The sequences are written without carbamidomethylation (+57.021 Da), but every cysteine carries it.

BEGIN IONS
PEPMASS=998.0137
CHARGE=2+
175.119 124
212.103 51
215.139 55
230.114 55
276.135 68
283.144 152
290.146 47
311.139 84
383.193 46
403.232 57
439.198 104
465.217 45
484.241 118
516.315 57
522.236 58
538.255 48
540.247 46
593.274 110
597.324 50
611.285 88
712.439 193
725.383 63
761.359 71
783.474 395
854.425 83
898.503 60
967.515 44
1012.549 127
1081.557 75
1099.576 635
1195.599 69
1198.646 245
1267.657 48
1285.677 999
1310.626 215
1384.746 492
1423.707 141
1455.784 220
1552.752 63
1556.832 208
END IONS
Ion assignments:
- 1285.677: y12
- 1099.576: y10
- 1384.746: y13
- 783.474: y7
- 1198.646: y11
- 1455.784: y14
- 1556.832: y15
- 712.439: y6
- 283.144: a2
- 1012.549: y9
- 175.119: y1
- 593.274: b5-H2O
- 439.198: b3
- 611.285: b5
- 311.139: b2
- 1081.557: y10-H2O
- 276.135: internal-FQ
- 898.503: y8
- 522.236: b4-H2O
- 516.315: y4
- 403.232: y3
- 230.114: internal-QT
- 212.103: internal-QT-H2O
- 1267.657: y12-H2O
- 290.146: y2
- 540.247: b4
- 383.193: internal-DAPV
Peptide candidates:
- YFQTAVSVSNDAPVLLDR | 0.99
Mods: none
Elemental formula: C89H139N23O29
Precursor mass error: +1.0 ppm
Bond coverage: 15 of 17
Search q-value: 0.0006
Precursor neutral mass: 1994.013 Da

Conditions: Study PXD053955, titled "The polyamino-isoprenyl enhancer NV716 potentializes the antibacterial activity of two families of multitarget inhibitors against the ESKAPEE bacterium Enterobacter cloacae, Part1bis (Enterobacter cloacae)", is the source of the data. Species: Enterobacter cloacae. Sample conditions: strain: ATCC 23355; material: cell lysate; extract: streptavidin enrichment of click-labelled proteins. Digestion protease: trypsin. The mass spectrometer used for acquisition was Q Exactive Plus. Where isotope peaks gave a fragment's charge, it was converted to its singly charged m/z.